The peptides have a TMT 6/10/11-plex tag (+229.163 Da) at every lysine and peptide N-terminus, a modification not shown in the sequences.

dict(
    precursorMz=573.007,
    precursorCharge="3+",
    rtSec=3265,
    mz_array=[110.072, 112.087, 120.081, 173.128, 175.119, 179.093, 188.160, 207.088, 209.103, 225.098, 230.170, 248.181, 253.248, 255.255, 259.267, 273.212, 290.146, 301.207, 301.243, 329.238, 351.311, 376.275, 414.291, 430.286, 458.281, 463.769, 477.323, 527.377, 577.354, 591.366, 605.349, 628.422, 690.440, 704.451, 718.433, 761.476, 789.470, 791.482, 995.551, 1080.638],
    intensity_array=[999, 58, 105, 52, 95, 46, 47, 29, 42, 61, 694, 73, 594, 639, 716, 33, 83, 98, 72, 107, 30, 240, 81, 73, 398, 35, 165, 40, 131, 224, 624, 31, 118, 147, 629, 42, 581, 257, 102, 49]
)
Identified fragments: 110.072 = Imm-H, 120.081 = Imm-F, 207.088 = int(HS-H2O), 209.103 = int(AH), 225.098 = int(HS), 230.170 = tag ion, 301.243 = a1, 329.238 = b1, 376.275 = y1, 430.286 = a2, 458.281 = b2, 463.769 = b6++, 477.323 = y2, 577.354 = a3, 591.366 = y3, 605.349 = b3, 690.440 = a4, 704.451 = y4, 718.433 = b4, 761.476 = a5, 789.470 = b5, 791.482 = y5, 995.551 = b7-H2O
Call: VEFLAHSLNTK 0.99
Modifications: only the fixed ones
Intensity explained: 68%
Cleavages seen: 10 of 10
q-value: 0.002
Specificity: one end was not made by the enzyme
Order not fixed by the main ion series: none

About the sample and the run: Sample from Lathyrus oleraceus subsp. oleraceus. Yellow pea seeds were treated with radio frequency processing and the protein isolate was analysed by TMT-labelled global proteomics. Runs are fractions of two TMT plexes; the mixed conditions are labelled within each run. Experimental condition: material: seed protein isolate. Digestion protease: trypsin. The mass spectrometer was Q Exactive.